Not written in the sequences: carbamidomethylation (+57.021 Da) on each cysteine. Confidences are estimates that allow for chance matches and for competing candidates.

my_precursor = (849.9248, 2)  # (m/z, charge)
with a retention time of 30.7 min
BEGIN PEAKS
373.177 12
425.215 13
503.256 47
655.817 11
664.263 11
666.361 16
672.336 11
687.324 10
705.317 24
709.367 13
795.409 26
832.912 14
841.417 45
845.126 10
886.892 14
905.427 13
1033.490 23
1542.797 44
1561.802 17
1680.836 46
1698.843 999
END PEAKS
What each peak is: 503.26 y4; 705.32 y6; 905.43 y8; 1033.49 y9; 425.22 b4; 666.36 b6; 841.42 precursor-NH3(2+); 1698.84 precursor
Likeliest peptide: QIS(-h2o)NLQQSISDAEQR
Confidence: 35%

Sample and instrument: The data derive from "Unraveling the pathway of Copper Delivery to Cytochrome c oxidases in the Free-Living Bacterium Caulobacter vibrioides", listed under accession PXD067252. Taxon: Caulobacter vibrioides NA1000. Sample conditions: strain: NA1000; material: whole cells. Protease used: trypsin. Spectra were acquired on timsTOF Pro.